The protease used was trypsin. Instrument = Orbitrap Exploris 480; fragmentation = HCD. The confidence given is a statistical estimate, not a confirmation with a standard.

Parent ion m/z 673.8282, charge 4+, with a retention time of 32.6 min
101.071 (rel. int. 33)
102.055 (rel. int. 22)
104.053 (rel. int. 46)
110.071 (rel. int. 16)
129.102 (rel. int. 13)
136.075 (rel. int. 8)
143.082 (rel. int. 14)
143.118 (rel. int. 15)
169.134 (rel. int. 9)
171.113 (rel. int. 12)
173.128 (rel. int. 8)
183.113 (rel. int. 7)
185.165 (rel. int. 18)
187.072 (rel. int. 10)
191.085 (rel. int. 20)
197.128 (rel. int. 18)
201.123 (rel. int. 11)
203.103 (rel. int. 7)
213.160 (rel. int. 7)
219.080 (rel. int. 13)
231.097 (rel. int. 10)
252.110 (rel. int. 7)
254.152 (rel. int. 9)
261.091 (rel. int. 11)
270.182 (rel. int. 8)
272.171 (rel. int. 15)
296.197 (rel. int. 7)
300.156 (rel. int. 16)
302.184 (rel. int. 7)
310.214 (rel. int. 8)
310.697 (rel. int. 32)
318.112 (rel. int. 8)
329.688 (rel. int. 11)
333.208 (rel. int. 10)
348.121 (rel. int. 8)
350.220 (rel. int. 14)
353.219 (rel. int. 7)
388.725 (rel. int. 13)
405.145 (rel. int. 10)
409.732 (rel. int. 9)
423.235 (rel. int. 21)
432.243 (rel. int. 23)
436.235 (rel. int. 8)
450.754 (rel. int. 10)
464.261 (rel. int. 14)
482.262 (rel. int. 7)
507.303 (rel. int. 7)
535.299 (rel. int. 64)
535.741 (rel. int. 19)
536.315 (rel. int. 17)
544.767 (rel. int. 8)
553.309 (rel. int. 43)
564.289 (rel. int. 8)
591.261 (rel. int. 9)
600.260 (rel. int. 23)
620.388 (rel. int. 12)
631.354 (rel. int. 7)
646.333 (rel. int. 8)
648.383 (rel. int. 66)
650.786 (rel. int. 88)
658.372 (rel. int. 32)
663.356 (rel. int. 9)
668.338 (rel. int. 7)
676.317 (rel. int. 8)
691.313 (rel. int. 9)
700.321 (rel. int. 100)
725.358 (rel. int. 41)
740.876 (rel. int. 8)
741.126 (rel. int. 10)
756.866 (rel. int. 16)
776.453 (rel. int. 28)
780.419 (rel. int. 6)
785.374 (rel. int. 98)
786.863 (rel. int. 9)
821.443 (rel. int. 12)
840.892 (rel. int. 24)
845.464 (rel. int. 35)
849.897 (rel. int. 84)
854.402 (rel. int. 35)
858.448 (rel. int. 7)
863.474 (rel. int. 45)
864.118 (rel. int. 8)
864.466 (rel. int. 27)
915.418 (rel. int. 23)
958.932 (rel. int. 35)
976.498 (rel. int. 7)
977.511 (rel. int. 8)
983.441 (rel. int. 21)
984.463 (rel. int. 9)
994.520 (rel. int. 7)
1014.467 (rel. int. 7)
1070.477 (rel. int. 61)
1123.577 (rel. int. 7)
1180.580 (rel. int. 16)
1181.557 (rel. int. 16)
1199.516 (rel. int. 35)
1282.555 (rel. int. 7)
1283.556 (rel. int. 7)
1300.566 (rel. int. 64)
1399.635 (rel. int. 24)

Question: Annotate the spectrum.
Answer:
m/z 101.071: imm(Q)
m/z 102.055: imm(E)
m/z 104.053: imm(M)
m/z 110.071: imm(H)
m/z 129.102: y1-H2O
m/z 136.075: imm(Y)
m/z 143.118: int. GI-CO
m/z 171.113: int. GI
m/z 173.128: int. VT-CO
m/z 183.113: int. VT-H2O
m/z 185.165: a2
m/z 187.072: int. EG
m/z 191.085: int. SM-CO
m/z 201.123: int. VT
m/z 203.103: int. TE-CO
m/z 213.160: b2
m/z 219.080: int. SM
m/z 231.097: int. TE
m/z 252.110: int. HN
m/z 261.091: int. ME
m/z 270.182: int. GIV
m/z 300.156: int. EGI
m/z 318.112: int. MEG
m/z 348.121: int. SME
m/z 350.220: b3
m/z 388.725: b7 2+
m/z 405.145: int. SMEG
m/z 423.235: b8-H2O 2+
m/z 432.243: b8 2+
m/z 464.261: b4
m/z 507.303: a5
m/z 535.299: b5
m/z 535.741: y9 2+
m/z 553.309: y4
m/z 591.261: y10-H2O 2+
m/z 600.260: y10 2+
m/z 620.388: a6
m/z 631.354: b6-NH3
m/z 648.383: b6
m/z 650.786: y11 2+
m/z 668.338: y5
m/z 691.313: y12-H2O 2+
m/z 700.321: y12 2+
m/z 725.358: y6
m/z 756.866: y13 2+
m/z 785.374: y14 2+
m/z 840.892: y15-H2O 2+
m/z 845.464: b8-H2O
m/z 849.897: y15 2+
m/z 854.402: y7
m/z 863.474: b8
m/z 915.418: y16 2+
m/z 958.932: y17 2+
m/z 976.498: b9-H2O
m/z 983.441: y8
m/z 994.520: b9
m/z 1070.477: y9
m/z 1180.580: b11
m/z 1199.516: y10
m/z 1282.555: y11-H2O
m/z 1283.556: y11-H2O isotope
m/z 1300.566: y11
m/z 1399.635: y12

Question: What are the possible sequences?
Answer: LVHNALQSMEGIVTESEEGDSRYK [99%]

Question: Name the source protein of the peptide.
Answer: KH domain-containing protein (CXT95_09190, A0A2N8HZ16), residues 119 to 142.

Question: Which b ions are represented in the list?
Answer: b2, b3, b4, b5, b6, b7, b8, b9 and b11.

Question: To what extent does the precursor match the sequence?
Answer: Calculation gives m/z 673.8275, hence an error of +1.0 ppm.